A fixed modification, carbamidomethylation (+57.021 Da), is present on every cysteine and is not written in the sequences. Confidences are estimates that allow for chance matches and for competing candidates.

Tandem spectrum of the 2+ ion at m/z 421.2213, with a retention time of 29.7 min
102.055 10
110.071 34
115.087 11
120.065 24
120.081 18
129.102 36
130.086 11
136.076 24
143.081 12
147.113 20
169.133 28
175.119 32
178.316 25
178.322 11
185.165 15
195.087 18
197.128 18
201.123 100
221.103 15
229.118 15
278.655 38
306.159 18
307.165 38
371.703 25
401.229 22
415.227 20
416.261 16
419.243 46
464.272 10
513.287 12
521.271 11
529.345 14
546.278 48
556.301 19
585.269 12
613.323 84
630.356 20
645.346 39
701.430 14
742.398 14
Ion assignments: y(1)+ +R at 175.119; y(2)+ +M at 306.159; y(3)+ +L at 419.243; y(4)+ +H at 556.301; y(4)++ at 278.655; y(5)+ +G at 613.323; y(5)++ at 307.165; b(2)+ +DL at 229.118; y(3)-H2O+ at 401.229; a(2)+ at 201.123; internal GH at 195.087; immonium H at 110.071
Proposed peptides:
1) DLGHLMR (0.99)
Precursor mass error: +0.5 ppm
Bonds covered: 5 of 6
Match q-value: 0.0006
Measured neutral mass: 840.428 Da
Residues the ladder does not order: D1-L2

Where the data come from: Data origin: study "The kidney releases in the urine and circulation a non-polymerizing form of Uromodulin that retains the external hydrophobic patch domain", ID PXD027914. Sample conditions: organism: Homo sapiens; method: Orbitrap Fusion Lumos, trypsin digest, EThcD. Digest: trypsin. Fragmentation by HCD.